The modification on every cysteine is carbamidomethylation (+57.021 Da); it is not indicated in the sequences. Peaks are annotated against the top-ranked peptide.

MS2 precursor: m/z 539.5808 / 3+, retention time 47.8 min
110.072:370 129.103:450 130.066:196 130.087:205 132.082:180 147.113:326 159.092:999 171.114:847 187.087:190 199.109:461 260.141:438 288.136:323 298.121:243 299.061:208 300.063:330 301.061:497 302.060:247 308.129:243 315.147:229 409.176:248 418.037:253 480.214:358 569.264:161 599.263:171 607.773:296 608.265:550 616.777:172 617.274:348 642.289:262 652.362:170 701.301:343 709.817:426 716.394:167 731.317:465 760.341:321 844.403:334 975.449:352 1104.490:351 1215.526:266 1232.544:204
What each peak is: 110.072 H immonium | 129.103 y1-H2O | 130.087 y1-NH3 | 147.113 y1 | 159.092 W immonium | 171.114 a2 | 199.109 b2 | 260.141 int TW-CO | 288.136 int TW | 315.147 int WQ | 599.263 y5-NH3 | 607.773 y10-H2O++ | 608.265 y10-NH3++ | 616.777 y10++ | 642.289 b5 | 701.301 y11-NH3++ | 709.817 y11++ | 731.317 y6 | 760.341 y12++ | 844.403 y7 | 975.449 y8 | 1104.490 y9 | 1215.526 y10-NH3 | 1232.544 y10
Potential peptides: {"PTWQEMLN[+0.9840]HATCK": "99%"}
Molecular formula: C69H105N19O22S2; Theoretical neutral mass: 1615.7123 Da; Source protein: SH3 domain-binding protein 5-like (SH3BP5L, Q7L8J4); Protein's organism: Homo sapiens; Observed mass: 1615.721 Da

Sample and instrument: This sample is of Homo sapiens origin. Fragmented by HCD.